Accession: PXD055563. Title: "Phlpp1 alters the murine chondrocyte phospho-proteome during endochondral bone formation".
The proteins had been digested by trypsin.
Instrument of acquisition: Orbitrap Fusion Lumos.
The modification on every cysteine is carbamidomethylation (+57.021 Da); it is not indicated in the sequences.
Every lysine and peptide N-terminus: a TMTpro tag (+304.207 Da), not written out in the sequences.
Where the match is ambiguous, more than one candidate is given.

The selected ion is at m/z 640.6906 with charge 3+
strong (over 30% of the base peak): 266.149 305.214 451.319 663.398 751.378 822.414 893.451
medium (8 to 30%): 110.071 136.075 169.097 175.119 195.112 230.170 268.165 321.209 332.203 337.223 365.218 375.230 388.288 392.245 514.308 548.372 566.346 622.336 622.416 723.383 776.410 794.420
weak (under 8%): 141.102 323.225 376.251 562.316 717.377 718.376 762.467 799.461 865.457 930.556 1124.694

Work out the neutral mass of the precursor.
1919.050 Da, i.e. (m/z − 1.00728) × 3.

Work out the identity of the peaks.
451.319 y1 +K, 566.346 y2 +D, 663.398 y3 +P, 332.203 y3^2+, 762.467 y4 +V, 930.556 y6 +PA, 514.308 y7^2+ +P, 392.245 b1 +S, 622.336 b3 +TE, 751.378 b4 +E, 822.414 b5 +A, 893.451 b6 +A, 723.383 a4, 794.420 a5, 865.457 a6, 141.102 AP-CO internal, 169.097 AP internal, 195.112 PP internal, 266.149 APP internal, 268.165 PAV internal, 365.218 PPAV internal, 305.214 tag ion

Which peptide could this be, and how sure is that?
STEEAAPPAVPDK, 99%

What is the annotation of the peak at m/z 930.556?
m/z 930.556 is y6: the last 6 residues (PAVPDK), charge 1+.

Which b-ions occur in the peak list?
b1, b3, b4, b5 and b6.